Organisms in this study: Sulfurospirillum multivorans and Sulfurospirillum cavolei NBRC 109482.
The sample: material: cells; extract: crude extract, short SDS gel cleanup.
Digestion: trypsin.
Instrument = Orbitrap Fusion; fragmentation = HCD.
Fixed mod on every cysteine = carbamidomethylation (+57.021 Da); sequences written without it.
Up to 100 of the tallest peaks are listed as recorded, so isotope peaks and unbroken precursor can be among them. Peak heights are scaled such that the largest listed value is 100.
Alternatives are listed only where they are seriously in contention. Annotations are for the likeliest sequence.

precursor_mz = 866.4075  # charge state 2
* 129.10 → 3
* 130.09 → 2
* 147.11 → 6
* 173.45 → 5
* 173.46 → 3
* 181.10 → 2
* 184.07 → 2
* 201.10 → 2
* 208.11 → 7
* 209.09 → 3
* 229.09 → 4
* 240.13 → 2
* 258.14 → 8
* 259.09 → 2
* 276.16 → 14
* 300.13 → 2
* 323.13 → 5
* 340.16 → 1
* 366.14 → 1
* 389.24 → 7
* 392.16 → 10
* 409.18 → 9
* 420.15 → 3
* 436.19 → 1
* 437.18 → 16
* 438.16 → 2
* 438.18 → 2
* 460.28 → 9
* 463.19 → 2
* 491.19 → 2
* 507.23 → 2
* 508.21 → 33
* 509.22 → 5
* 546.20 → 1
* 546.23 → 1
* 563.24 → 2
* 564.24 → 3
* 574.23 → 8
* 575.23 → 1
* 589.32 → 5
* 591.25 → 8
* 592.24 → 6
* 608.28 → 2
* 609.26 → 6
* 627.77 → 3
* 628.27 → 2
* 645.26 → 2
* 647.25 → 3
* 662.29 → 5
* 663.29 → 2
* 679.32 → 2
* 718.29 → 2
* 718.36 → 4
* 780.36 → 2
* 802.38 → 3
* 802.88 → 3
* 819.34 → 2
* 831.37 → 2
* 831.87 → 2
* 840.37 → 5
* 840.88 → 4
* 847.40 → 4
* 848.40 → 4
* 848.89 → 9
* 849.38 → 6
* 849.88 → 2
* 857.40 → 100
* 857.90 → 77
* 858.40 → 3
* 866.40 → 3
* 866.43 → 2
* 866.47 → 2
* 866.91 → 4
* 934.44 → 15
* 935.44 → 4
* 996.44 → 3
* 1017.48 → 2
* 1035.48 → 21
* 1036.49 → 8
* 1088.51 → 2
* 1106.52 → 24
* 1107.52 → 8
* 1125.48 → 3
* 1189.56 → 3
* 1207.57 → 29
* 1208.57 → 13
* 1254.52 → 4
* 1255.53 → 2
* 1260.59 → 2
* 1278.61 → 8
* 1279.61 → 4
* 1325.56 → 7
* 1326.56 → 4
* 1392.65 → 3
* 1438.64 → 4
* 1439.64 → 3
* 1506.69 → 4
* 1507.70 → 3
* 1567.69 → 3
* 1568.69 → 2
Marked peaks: y1 = 147.11, y2 = 276.16, y3 = 389.24, y4 = 460.28, y5 = 589.32, y6 = 718.36, y7 = 847.40, y8 = 934.44, y9 = 1035.48, y10 = 1106.52, y11 = 1207.57, y12 = 1278.61, y13 = 1392.65, y14 = 1506.69, y15++ = 802.38, b3 = 340.16, y1-H2O = 129.10, y1-NH3 = 130.09, y2-H2O = 258.14, y9-H2O = 1017.48, y10-H2O = 1088.51, y11-H2O = 1189.56, y12-H2O = 1260.59, b2-H2O = 208.11, b2-NH3 = 209.09, b3-NH3 = 323.13, b4-H2O = 436.19, b4-NH3 = 437.18, b5-H2O = 507.23, b5-NH3 = 508.21, b6-H2O = 608.28, b6-NH3 = 609.26, b7-H2O = 679.32, b8-H2O = 780.36, b10-H2O = 996.44, b11-H2O = 1125.48, b12-H2O = 1254.52, b13-H2O = 1325.56, b14-H2O = 1438.64, b15-H2O = 1567.69, parent-H2O++ = 857.40, int. NN-CO = 201.10, int. NN = 229.09, int. EE = 259.09, int. NNA = 300.13, b4-NH3 M+1 = 438.18, b5-NH3 M+1 = 509.22, y15++ M+1 = 802.88, parent-H2O++ M+1 = 857.90, parent-H2O++ M+2 = 858.40, y8 M+1 = 935.44, y9 M+1 = 1036.49, y10 M+1 = 1107.52, y11 M+1 = 1208.57, b12-H2O M+1 = 1255.53, y12 M+1 = 1279.61, b13-H2O M+1 = 1326.56, b14-H2O M+1 = 1439.64, y14 M+1 = 1507.70, b15-H2O M+1 = 1568.69
ID: QPNNATATSEEEAIEK
P(correct): 99%
Competing matches: nothing close
Elemental formula: C70H114N20O31; Calculated monoisotopic mass: 1730.7959 Da; Precursor mass error: +2.6 ppm; Matched intensity: 79%; Bonds covered: 15 of 15; Source protein: Carbamoyl phosphate synthase large chain (carB, A0AA86E1A4); Protein positions: 687-702; Organism: Sulfurospirillum multivorans; Precursor neutral mass: 1730.800 Da; Order taken from the database: none